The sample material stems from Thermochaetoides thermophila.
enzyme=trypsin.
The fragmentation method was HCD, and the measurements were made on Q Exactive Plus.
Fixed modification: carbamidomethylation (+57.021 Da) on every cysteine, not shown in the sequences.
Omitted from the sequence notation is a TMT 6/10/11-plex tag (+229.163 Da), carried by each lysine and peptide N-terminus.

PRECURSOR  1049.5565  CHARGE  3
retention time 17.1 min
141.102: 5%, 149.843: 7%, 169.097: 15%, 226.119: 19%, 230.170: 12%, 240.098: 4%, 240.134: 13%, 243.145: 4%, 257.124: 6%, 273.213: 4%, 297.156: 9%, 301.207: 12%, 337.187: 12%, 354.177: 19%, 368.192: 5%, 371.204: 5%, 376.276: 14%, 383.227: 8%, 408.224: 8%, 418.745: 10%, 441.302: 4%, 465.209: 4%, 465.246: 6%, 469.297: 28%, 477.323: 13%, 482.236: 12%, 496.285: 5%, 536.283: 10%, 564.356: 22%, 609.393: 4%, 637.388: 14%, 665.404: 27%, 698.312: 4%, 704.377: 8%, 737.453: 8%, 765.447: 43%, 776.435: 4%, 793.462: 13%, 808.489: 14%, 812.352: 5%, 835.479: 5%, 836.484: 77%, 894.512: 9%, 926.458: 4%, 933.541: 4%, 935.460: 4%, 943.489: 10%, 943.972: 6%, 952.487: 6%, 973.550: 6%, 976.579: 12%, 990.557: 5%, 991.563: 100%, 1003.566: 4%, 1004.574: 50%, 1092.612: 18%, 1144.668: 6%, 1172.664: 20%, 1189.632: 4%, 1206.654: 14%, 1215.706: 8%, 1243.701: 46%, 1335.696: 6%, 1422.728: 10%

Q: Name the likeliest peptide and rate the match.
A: {"APAPAQAPAPAAPQQQSENTPTQTSTK": "99%"}

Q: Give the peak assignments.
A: 141.102 = int(PA-CO); 169.097 = int(PA); 226.119 = int(PQ); 230.170 = tag ion; 240.134 = int(APA); 257.124 = int(QQ); 273.213 = a1; 297.156 = int(PAQ); 301.207 = b1; 337.187 = int(PAPA); 354.177 = int(PQQ); 368.192 = int(APAQ); 376.276 = y1; 408.224 = int(PAPAA); 441.302 = a3; 465.246 = int(PAPAQ); 469.297 = b3; 477.323 = y2; 482.236 = int(PQQQ); 496.285 = y7++; 536.283 = int(PAPAQA); 564.356 = y3; 609.393 = a5; 637.388 = b5; 665.404 = y4; 698.312 = int(PQQQSE); 737.453 = a6; 765.447 = b6; 776.435 = y5-NH3; 793.462 = y5; 808.489 = a7; 836.484 = b7; 894.512 = y6; 933.541 = b8; 943.972 = y15-NH3++; 952.487 = y15++; 973.550 = y7-H2O; 976.579 = a9; 991.563 = y7; 1004.574 = b9; 1092.612 = y8; 1144.668 = a11; 1172.664 = b11; 1189.632 = y9-NH3; 1206.654 = y9; 1215.706 = a12; 1243.701 = b12; 1335.696 = y10; 1422.728 = y11